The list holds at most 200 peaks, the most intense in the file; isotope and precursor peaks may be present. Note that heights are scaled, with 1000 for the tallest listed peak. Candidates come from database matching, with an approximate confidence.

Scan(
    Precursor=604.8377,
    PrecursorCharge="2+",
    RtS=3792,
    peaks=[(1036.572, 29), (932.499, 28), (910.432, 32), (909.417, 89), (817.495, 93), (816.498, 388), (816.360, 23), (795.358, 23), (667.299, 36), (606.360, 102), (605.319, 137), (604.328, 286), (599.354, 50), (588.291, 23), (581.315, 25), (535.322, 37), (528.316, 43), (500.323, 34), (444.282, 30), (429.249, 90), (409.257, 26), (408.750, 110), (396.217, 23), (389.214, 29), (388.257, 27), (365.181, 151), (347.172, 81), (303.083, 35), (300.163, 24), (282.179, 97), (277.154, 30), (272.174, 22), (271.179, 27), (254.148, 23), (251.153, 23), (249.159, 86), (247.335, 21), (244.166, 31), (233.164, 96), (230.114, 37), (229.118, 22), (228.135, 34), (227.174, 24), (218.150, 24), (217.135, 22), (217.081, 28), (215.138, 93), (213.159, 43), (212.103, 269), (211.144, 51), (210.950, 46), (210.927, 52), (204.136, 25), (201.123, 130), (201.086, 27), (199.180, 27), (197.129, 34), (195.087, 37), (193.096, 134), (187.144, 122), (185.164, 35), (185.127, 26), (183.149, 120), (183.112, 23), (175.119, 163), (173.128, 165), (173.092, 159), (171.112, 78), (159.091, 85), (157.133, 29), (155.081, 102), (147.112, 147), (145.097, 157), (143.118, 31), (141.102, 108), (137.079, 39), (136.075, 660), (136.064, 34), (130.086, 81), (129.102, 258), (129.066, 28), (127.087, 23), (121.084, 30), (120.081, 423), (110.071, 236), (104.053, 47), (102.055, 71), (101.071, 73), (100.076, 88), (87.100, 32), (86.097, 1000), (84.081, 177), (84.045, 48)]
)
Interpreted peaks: imm L/I (86.097) | imm Y (136.075) | imm F (120.081) | y8 (816.498) | b3-18 (212.103) | y1-18 (129.102) | imm K-17 (84.081) | b2 (173.092) | a2 (145.097) | y1 (147.112) | y2-17 (201.123) | internal PL-28 (183.149) | y8^2+ (408.750) | b2-18 (155.081) | internal PLA (282.179) | y8 isotope (817.495) | internal PLAF (429.249) | y1-17 (130.086) | internal VA (171.112) | internal PL (211.144) | internal PLAFVA (599.354) | internal PLAFV (528.316) | imm Y isotope (137.079) | b3 (230.114) | y5 (535.322) | imm L/I isotope (87.100) | internal VA-28 (143.118) | imm F isotope (121.084) | internal LA-28 (157.133) | y10 (1036.572) | y4 (388.257) | internal LA (185.127) | y2 (218.150)
First choice: ATGYPLAFVAAK [almost certain]
Formula: C58H89N13O15
Matched intensity: 58%
Order not shown by the fragments: A1-T2, P5-A7, V9-A10

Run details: Sample conditions: organism: human gut metagenome; material: feces; clinical group: healthy; extract: protein fraction from sequential DNA/RNA/protein extraction, in-gel tryptic digest. Peptides were produced with trypsin as the protease. Which instrument? Q Exactive HF.